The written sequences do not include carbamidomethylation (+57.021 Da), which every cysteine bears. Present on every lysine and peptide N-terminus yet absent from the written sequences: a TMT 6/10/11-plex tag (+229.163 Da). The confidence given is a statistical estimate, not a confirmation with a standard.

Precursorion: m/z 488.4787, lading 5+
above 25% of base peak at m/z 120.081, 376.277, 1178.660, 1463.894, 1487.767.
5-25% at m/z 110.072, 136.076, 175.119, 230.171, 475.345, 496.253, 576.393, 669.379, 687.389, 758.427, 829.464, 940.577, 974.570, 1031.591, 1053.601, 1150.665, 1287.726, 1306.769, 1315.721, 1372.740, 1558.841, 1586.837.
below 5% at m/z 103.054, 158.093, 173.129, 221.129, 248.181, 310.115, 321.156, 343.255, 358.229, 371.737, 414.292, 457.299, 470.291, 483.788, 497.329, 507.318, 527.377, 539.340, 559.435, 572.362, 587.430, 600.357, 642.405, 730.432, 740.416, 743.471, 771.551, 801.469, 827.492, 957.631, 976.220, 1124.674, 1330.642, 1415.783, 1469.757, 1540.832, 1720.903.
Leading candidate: KGSAGDGFHGDVYLTVK
Certainty: firm
Mods: only the fixed ones | Monoisotopic mass: 2437.3574 Da | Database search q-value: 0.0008 | Species: Homo sapiens | Stretches of unproven order: G2-D6, Y13-L14
Interpreted peaks: {"y1": 376.277, "y2": 475.345, "y3": 576.393, "b1": 587.430, "b6": 974.570, "b7": 1031.591, "b8": 1178.660, "b9": 1315.721, "b10": 1372.740, "b11": 1487.767, "b12": 1586.837, "b11-H2O": 1469.757, "a1": 559.435, "a8": 1150.665, "a9": 1287.726, "a12": 1558.841, "HGD internal": 310.115, "immonium H": 110.072, "immonium F": 120.081, "immonium Y": 136.076, "whole tag": 230.171}

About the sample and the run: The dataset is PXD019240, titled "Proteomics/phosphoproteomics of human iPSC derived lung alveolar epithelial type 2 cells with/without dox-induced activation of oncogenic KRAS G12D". Taxonomy: Homo sapiens. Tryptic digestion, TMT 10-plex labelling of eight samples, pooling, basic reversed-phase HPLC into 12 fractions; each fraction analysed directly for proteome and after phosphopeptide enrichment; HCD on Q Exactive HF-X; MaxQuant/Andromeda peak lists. Recorded for this sample: strain: iPSC line with NKX2-1 GFP and SFTPC tdTomato reporters; material: iPSC-derived alveolar epithelial type 2 cells; genotype: doxycycline-inducible KRAS G12D in AAVS1; extract: whole proteome; tmt mix: doxycycline vs vehicle. The digest was prepared with trypsin. Instrument = Q Exactive HF-X. The peak lists were processed by MaxQuant, which moves fragments of known charge to their 1+ m/z.